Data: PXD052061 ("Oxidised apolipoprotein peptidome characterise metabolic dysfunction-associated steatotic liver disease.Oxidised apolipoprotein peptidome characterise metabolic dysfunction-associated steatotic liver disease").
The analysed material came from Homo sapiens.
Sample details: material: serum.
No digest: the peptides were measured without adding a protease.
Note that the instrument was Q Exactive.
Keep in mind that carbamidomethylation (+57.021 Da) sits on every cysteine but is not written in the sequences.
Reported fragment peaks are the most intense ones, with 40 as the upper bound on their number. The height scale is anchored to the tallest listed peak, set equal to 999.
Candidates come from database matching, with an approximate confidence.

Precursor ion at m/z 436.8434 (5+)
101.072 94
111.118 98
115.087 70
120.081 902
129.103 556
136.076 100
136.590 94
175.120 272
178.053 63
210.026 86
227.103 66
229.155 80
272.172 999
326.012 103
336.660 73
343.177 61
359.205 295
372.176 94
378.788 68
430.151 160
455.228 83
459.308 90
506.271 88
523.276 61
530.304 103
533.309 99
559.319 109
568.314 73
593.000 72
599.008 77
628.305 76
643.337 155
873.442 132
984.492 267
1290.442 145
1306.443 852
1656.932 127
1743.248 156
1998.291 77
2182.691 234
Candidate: KYYLQGAKIPKPEASFSPR
Reliability: 90%
Lower-ranked matches: none in contention
Formula: C102H158N26O27; Matched intensity: 43%; Bonds covered: 7 of 18; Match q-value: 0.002; Protein: Inter-alpha-trypsin inhibitor heavy chain H4 (ITIH4, Q14624); Protein positions: 626-644; Stretches of unproven order: K1-Y3, Q5-I9, P10-S15
Ion assignments: 175.120 y1, 272.172 y2, 136.590 y2^2+, 359.205 y3, 506.271 y4, 455.228 b3, 568.314 b4, 533.309 b9^2+, 227.103 internal PE, 101.072 Imm-Q, 120.081 Imm-F, 136.076 Imm-Y